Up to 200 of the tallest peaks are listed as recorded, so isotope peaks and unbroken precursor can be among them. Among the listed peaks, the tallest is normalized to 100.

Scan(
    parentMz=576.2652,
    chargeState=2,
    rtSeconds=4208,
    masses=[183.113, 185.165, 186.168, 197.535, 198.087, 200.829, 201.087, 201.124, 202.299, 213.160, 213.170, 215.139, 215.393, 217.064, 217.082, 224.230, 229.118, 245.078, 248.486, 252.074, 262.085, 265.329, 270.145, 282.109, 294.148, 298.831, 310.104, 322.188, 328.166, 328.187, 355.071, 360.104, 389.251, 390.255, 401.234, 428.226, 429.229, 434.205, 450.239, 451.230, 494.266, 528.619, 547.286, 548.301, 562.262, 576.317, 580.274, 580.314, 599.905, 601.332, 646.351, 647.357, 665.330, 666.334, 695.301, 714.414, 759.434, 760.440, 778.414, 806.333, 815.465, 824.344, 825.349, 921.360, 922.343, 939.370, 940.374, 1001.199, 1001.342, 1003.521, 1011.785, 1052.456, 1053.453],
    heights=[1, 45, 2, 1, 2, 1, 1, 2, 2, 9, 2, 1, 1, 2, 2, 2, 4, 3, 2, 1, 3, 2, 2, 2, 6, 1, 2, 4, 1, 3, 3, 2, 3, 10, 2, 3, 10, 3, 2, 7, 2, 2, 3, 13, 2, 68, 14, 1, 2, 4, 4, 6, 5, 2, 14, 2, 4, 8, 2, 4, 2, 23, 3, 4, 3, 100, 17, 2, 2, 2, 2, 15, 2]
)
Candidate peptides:
  VIDEDEFER: 0.99
Calculated mass: 1150.5142 Da; Precursor error: +1.4 ppm; Protein match: DNA ligase (ligA, Q8KF74); Residues: 664-672; Protein's organism: Chlorobaculum tepidum; Measured neutral mass: 1150.516 Da; Residues whose order the peaks leave open: F7-R9
Assigned peaks: 939.37: y7 | 185.17: a2 | 824.34: y6 | 940.37: y7 13C | 1052.46: y8 | 580.27: y4 | 695.30: y5 | 213.16: b2 | 451.23: y3 | 921.36: y7-H2O | 806.33: y6-H2O | 229.12: ID internal | 245.08: DE internal | 328.19: b3 | 825.35: y6 13C | 922.34: y7-NH3 | 434.21: y3-NH3 | 360.10: DED internal | 1053.45: y8 13C | 201.12: ID-CO internal | 217.08: DE-CO internal | 562.26: y4-H2O | 186.17: a2 13C

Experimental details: In terms of species, the sample is from Chlorobaculum tepidum TLS. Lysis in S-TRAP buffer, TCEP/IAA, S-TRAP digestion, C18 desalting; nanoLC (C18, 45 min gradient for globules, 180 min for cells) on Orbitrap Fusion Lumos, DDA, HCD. Proteolysis: trypsin. Peptide fragmentation: HCD.